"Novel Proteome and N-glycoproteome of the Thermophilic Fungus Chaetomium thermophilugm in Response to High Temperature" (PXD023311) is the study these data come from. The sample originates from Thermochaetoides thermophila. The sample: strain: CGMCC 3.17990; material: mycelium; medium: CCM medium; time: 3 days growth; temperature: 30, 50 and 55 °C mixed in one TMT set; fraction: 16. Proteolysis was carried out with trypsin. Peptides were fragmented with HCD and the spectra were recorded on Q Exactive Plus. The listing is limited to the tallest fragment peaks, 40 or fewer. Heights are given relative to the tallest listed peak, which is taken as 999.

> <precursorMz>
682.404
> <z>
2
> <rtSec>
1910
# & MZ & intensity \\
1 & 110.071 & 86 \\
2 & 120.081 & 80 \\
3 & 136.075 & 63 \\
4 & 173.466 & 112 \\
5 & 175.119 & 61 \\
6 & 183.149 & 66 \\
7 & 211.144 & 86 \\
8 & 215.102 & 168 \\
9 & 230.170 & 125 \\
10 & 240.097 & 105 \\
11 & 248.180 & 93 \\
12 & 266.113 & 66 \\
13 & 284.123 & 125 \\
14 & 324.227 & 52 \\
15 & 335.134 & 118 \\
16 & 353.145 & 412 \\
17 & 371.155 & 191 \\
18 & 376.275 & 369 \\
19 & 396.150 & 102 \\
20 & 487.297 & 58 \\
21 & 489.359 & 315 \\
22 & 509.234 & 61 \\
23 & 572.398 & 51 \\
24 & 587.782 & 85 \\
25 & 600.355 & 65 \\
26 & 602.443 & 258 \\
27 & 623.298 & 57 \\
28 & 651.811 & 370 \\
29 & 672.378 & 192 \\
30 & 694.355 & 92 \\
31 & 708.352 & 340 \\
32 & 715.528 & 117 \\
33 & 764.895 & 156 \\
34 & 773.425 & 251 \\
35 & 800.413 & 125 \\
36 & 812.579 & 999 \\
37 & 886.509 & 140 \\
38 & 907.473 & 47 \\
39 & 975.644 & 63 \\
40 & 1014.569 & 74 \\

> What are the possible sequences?
[+42.0106]-ATSSYPLLLK[+229.1629]
Confidence: 0.99

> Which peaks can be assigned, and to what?
imm. Y (136.08); int(PL-CO) (183.15); int(PL) (211.14); b(2)+ (215.10); tag ion (230.17); b(3)-H2O+ (284.12); int(PLL) (324.23); b(4)-H2O+ (371.16); y(1)+ (376.28); y(2)+ (489.36); y(3)+ (602.44); y(4)+ (715.53); y(5)+ (812.58); y(6)+ (975.64)

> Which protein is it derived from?
Hydrolase-like protein (CTHT_0062560, G0SE61, Chaetomium thermophilum), residues 2 to 11.